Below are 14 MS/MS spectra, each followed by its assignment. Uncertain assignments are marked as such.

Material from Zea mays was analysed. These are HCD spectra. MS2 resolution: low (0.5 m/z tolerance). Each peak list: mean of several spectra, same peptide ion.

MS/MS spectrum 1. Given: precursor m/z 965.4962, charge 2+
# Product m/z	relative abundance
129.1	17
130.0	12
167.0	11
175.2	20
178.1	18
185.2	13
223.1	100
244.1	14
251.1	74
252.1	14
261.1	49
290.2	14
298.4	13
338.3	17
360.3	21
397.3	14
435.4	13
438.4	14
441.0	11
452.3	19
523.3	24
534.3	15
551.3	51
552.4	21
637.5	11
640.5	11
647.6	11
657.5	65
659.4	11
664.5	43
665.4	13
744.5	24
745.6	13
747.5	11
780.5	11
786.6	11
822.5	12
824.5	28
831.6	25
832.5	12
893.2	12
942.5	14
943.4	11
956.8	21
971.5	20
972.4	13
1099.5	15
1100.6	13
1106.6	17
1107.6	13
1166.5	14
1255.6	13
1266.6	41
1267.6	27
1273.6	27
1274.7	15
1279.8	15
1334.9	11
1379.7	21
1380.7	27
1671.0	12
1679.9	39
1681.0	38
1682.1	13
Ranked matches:
1. HISNVIC(+57.02)FQSSPSLVNK 0.99
Backbone bonds with an ion: 12 of 16
Assigned peaks: 129.1 = y1-H2O | 223.1 = a2 | 251.1 = b2 | 261.1 = y2 | 338.3 = b3 | 360.3 = y3 | 435.4 = b4-NH3 | 452.3 = b4 | 523.3 = a5 | 534.3 = b5-NH3 | 551.3 = b5 | 552.4 = b5 M+1 | 637.5 = b11²⁺ | 640.5 = y6-NH3 | 657.5 = y6 | 664.5 = b6 | 665.4 = b6 M+1 | 744.5 = y7 | 745.6 = y7 M+1 | 824.5 = b7 | 831.6 = y8 | 832.5 = y8 M+1 | 942.5 = y9-NH3 | 956.8 = prec-H2O²⁺ | 971.5 = b8 | 972.4 = b8 M+1 | 1099.5 = b9 | 1100.6 = b9 M+1 | 1106.6 = y10 | 1107.6 = y10 M+1 | 1255.6 = b11-H2O | 1266.6 = y11 | 1267.6 = y11 M+1 | 1273.6 = b11 | 1274.7 = b11 M+1 | 1379.7 = y12 | 1679.9 = y15 | 1681.0 = y15 M+1

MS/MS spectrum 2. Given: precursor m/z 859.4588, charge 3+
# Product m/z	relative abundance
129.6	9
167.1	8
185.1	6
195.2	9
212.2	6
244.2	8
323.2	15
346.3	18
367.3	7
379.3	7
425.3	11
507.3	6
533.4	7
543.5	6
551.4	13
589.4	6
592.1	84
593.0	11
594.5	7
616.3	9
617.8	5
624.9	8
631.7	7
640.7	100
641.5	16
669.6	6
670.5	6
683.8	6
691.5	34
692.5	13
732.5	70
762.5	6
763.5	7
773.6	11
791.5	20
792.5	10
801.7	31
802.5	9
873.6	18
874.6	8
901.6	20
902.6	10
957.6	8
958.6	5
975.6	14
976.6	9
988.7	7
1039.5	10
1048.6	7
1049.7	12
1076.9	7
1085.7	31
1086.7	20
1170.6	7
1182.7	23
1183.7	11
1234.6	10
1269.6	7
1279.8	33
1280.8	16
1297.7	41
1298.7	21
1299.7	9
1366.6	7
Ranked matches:
1. HSSLPPTAPSPPQPPPSPLPPPQPR 0.90
Backbone bonds with an ion: 10 of 24
Assigned peaks: 346.3 = y6²⁺ | 425.3 = b4 | 543.5 = y10²⁺ | 592.1 = y11²⁺ | 594.5 = y5 | 640.7 = y12²⁺ | 691.5 = y6 | 763.5 = a8 | 791.5 = b8 | 792.5 = b8 M+1 | 801.7 = y15²⁺ | 901.6 = y8 | 902.6 = y8 M+1 | 957.6 = b10-H2O | 958.6 = b10-H2O M+1 | 975.6 = b10 | 976.6 = b10 M+1 | 988.7 = y9 | 1076.9 = y21²⁺ | 1085.7 = y10 | 1086.7 = y10 M+1 | 1182.7 = y11 | 1183.7 = y11 M+1 | 1279.8 = y12 | 1280.8 = y12 M+1 | 1297.7 = b13 | 1298.7 = b13 M+1

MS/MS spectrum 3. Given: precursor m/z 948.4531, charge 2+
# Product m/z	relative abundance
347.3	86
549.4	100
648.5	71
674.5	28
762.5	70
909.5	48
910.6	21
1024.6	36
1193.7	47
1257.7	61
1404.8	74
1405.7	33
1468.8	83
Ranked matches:
1. IAENPNSM(+15.99)NFNVMALSK 0.90
Backbone bonds with an ion: 7 of 16
Assigned peaks: 347.3 = y3 | 549.4 = y5 | 648.5 = y6 | 674.5 = b12²⁺ | 762.5 = y7 | 909.5 = y8 | 910.6 = y8 M+1 | 1257.7 = y11 | 1468.8 = y13

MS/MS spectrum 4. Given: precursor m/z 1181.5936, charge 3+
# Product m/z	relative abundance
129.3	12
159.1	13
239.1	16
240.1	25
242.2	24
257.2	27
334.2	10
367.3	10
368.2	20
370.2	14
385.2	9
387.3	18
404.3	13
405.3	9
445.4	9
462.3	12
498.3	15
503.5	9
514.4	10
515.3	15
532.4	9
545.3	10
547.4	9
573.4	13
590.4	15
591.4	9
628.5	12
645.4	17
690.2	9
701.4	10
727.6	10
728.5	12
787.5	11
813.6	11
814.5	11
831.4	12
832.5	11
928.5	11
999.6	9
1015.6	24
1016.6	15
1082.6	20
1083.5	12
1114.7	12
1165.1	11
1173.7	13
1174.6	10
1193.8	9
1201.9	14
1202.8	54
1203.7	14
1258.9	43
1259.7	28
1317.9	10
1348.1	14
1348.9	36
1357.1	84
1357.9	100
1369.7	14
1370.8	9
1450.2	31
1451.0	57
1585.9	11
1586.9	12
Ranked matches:
1. IQQQFWPVLGPTYASLQAQQGSVSSNHSNELK 0.90
Backbone bonds with an ion: 12 of 31
Assigned peaks: 159.1 = immonium W | 242.2 = b2 | 370.2 = b3 | 498.3 = b4 | 503.5 = y4 | 573.4 = y5-NH3 | 590.4 = y5 | 628.5 = b5-NH3 | 645.4 = b5 | 727.6 = y6 | 813.6 = b6-H2O | 831.4 = b6 | 928.5 = y8 or b7 | 1015.6 = y9 | 1016.6 = y9 M+1 | 1114.7 = y10 | 1173.7 = y22²⁺ | 1201.9 = y11 or y23²⁺ | 1258.9 = y24²⁺ or y12 | 1357.1 = y26²⁺ | 1369.7 = y13-NH3 | 1370.8 = y13-NH3 M+1 | 1450.2 = y27²⁺ | 1585.9 = y15

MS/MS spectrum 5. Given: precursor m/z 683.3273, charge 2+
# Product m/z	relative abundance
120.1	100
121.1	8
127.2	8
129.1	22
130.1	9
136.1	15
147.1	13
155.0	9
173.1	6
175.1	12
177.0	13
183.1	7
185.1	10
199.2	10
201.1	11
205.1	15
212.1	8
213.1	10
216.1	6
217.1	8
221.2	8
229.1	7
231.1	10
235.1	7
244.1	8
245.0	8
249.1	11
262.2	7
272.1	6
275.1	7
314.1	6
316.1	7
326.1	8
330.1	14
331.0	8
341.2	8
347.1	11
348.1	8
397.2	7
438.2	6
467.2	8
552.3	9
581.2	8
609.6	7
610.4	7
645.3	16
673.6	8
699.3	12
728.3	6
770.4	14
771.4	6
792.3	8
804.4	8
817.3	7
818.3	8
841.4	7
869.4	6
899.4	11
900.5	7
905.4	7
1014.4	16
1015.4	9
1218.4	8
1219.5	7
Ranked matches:
1. FGFDEAFNYKK 0.99
Backbone bonds with an ion: 10 of 10
Assigned peaks: 129.1 = y1-H2O | 136.1 = immonium Y | 147.1 = y1 | 177.0 = a2 | 205.1 = b2 | 275.1 = y2 | 438.2 = y3 | 467.2 = b4 | 552.3 = y4 | 581.2 = y9²⁺ | 699.3 = y5 | 770.4 = y6 | 771.4 = y6 M+1 | 899.4 = y7 | 900.5 = y7 M+1 | 1014.4 = y8 | 1015.4 = y8 M+1 | 1218.4 = y10 | 1219.5 = b10

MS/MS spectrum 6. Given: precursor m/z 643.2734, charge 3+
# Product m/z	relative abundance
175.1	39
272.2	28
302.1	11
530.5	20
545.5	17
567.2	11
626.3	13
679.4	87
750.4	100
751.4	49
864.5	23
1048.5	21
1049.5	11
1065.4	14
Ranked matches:
1. GTC(+57.02)QTGDC(+57.02)GGALAC(+57.02)TVSGR 0.90
Backbone bonds with an ion: 5 of 18
Assigned peaks: 175.1 = y1 | 302.1 = y3-NH3 | 679.4 = y6 | 750.4 = y7 | 751.4 = y7 M+1 | 1048.5 = y11 | 1049.5 = y11 M+1 | 1065.4 = b11

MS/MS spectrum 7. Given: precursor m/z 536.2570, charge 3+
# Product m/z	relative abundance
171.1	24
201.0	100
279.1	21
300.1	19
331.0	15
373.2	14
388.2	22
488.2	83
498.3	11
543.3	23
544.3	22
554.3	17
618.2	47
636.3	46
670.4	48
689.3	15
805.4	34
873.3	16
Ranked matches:
1. LAEEAGAC(+57.02)AVM(+15.99)ALER 0.60
2. something else 0.40
Assigned peaks: 488.2 = y4 | 543.3 = a6 | 618.2 = y5-NH3 | 805.4 = y7 | 873.3 = b9

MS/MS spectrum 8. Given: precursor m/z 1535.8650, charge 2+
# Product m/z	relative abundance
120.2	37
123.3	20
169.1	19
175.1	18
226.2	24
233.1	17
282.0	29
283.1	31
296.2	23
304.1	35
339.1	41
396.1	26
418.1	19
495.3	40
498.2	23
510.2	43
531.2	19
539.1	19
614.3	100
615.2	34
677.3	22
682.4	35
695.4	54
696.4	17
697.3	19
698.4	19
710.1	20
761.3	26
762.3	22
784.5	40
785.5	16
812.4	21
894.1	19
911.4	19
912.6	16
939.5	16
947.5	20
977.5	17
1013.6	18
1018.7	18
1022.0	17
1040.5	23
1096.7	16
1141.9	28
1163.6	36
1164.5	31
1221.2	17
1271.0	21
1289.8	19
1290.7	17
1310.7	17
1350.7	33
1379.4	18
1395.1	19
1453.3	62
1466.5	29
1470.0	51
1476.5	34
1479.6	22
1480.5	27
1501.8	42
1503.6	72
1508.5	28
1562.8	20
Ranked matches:
1. GVFINPALVEPFGLTLIEAAAYGLPVVATK 0.90
Backbone bonds with an ion: 12 of 29
Assigned peaks: 120.2 = immonium F | 304.1 = b3 | 418.1 = y4 | 531.2 = b5 | 614.3 = y6 | 615.2 = y6 M+1 | 682.4 = b7-NH3 | 784.5 = y8 | 785.5 = y8 M+1 | 812.4 = b8 | 894.1 = y18²⁺ | 911.4 = b9 | 947.5 = y9 | 1018.7 = y10 | 1040.5 = b10 | 1271.0 = y25²⁺ | 1289.8 = y13 | 1290.7 = y13 M+1

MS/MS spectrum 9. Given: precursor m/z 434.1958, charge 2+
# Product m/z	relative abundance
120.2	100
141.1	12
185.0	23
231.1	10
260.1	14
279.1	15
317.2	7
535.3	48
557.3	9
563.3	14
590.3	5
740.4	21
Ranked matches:
1. GAFGSDGEK 0.60
2. something else 0.40
Assigned peaks: 120.2 = immonium F | 535.3 = y5

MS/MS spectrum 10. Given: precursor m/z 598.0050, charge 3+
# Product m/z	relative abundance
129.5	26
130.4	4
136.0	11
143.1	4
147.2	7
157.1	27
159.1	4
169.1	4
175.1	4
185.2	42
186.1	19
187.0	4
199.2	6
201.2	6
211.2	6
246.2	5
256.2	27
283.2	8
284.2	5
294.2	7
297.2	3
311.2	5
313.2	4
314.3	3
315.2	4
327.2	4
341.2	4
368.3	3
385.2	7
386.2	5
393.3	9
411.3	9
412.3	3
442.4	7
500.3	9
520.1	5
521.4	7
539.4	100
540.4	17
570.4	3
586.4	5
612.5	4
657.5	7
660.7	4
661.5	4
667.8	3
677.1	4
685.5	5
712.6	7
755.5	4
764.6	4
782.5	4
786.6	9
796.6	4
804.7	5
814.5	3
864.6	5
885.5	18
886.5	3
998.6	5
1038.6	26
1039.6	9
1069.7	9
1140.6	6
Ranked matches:
1. IAALAEGKPWTDPPVVK 0.99
Backbone bonds with an ion: 11 of 16
Assigned peaks: 147.2 = y1 | 157.1 = a2 | 159.1 = immonium W | 185.2 = b2 | 246.2 = y2 | 256.2 = b3 | 327.2 = y3-H2O | 442.4 = y4 | 521.4 = y5-H2O | 539.4 = y5 | 540.4 = y5 M+1 | 612.5 = y11²⁺ | 677.1 = y12²⁺ | 712.6 = y13²⁺ | 755.5 = y7 | 804.7 = y15²⁺ | 1038.6 = y9 | 1039.6 = y9 M+1

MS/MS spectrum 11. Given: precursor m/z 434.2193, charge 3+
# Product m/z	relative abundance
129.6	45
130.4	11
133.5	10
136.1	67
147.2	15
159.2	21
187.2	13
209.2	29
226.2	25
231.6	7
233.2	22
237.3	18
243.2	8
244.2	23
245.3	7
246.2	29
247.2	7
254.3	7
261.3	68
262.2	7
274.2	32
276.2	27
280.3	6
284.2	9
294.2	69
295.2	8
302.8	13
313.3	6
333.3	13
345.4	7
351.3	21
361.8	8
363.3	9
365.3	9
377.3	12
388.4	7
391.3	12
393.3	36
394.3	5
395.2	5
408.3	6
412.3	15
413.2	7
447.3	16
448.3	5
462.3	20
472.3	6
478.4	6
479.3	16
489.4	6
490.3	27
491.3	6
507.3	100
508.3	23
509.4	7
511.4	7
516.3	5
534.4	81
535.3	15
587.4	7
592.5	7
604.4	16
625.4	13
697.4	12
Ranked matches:
1. GVHVNPYSWNK 0.99
Backbone bonds with an ion: 8 of 10
Assigned peaks: 136.1 = immonium Y | 147.2 = y1 | 159.2 = immonium W | 243.2 = y2-H2O | 244.2 = y2-NH3 | 254.3 = b5²⁺ | 261.3 = y2 | 276.2 = b3-H2O | 294.2 = b3 | 302.8 = b6²⁺ | 365.3 = a4 | 393.3 = b4 | 394.3 = b4 M+1 | 447.3 = y3 | 448.3 = y3 M+1 | 489.4 = b5-H2O | 507.3 = b5 | 508.3 = b5 M+1 | 516.3 = y4-H2O | 534.4 = y4 | 535.3 = y4 M+1 | 587.4 = b6-NH3 | 604.4 = b6 | 697.4 = y5

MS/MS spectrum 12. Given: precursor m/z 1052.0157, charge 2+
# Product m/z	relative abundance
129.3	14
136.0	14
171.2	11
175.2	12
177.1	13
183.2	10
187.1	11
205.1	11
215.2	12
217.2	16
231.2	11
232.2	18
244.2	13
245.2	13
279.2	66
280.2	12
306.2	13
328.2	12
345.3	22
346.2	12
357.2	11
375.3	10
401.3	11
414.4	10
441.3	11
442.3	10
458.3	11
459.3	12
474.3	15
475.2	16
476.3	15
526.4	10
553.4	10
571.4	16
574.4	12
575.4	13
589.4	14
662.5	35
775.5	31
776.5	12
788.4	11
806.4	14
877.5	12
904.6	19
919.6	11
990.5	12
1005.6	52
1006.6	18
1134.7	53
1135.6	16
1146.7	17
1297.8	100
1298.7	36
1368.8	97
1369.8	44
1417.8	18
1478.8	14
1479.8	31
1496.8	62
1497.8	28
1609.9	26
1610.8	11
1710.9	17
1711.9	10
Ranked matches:
1. GFTSTLQAYETELSTEIGR 0.99
Backbone bonds with an ion: 17 of 18
Assigned peaks: 175.2 = y1 | 177.1 = a2 | 187.1 = b2-H2O | 205.1 = b2 | 215.2 = y2-NH3 | 232.2 = y2 | 306.2 = b3 | 328.2 = y3-NH3 | 345.3 = y3 | 375.3 = b4-H2O | 474.3 = y4 | 575.4 = y5 | 589.4 = b6-H2O | 662.5 = y6 | 775.5 = y7 | 776.5 = y7 M+1 | 788.4 = b8-H2O | 806.4 = b8 | 904.6 = y8 | 1005.6 = y9 | 1006.6 = y9 M+1 | 1134.7 = y10 | 1135.6 = y10 M+1 | 1297.8 = y11 | 1298.7 = y11 M+1 | 1368.8 = y12 | 1369.8 = y12 M+1 | 1478.8 = y13-H2O | 1479.8 = y13-NH3 | 1496.8 = y13 | 1497.8 = y13 M+1 | 1609.9 = y14 | 1610.8 = y14 M+1 | 1710.9 = y15 | 1711.9 = y15 M+1

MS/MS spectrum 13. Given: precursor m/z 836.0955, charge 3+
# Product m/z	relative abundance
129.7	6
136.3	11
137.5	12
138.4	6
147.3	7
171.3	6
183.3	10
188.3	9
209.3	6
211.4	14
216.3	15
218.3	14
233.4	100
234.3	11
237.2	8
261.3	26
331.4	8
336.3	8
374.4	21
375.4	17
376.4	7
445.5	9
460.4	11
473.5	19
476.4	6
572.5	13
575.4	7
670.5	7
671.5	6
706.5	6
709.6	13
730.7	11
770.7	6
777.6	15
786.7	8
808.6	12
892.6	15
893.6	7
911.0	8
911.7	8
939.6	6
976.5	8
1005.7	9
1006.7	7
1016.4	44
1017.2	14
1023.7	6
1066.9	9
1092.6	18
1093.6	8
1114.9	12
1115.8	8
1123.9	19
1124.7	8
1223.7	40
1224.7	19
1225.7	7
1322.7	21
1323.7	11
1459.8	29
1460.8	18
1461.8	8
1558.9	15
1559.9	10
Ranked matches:
1. FINTPLYVVHVMSIDAMDEIAK 0.99
Backbone bonds with an ion: 18 of 21
Assigned peaks: 136.3 = immonium Y | 147.3 = y1 | 188.3 = b3²⁺ | 218.3 = y2 | 233.4 = a2 | 261.3 = b2 | 331.4 = y3 | 460.4 = y4 | 476.4 = b4 | 575.4 = y5 | 706.5 = y6 | 730.7 = y13²⁺ | 777.6 = y7 | 892.6 = y8 | 893.6 = y8 M+1 | 911.0 = y16²⁺ | 1005.7 = y9 | 1016.4 = y18²⁺ | 1066.9 = y19²⁺ | 1092.6 = y10 | 1093.6 = y10 M+1 | 1123.9 = y20²⁺ | 1223.7 = y11 | 1224.7 = y11 M+1 | 1322.7 = y12 | 1323.7 = y12 M+1 | 1459.8 = y13 | 1460.8 = y13 M+1 | 1558.9 = y14 | 1559.9 = y14 M+1

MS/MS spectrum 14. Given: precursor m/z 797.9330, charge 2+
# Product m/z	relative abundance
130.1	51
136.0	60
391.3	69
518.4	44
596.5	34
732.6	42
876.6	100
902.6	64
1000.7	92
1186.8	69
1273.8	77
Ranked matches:
1. IAHSWVTVPLETNK 0.60
2. something else 0.40
Assigned peaks: 130.1 = y1-NH3 | 391.3 = b4-H2O | 732.6 = y13-H2O²⁺ | 876.6 = b8-H2O | 1000.7 = y9 | 1186.8 = y10 | 1273.8 = y11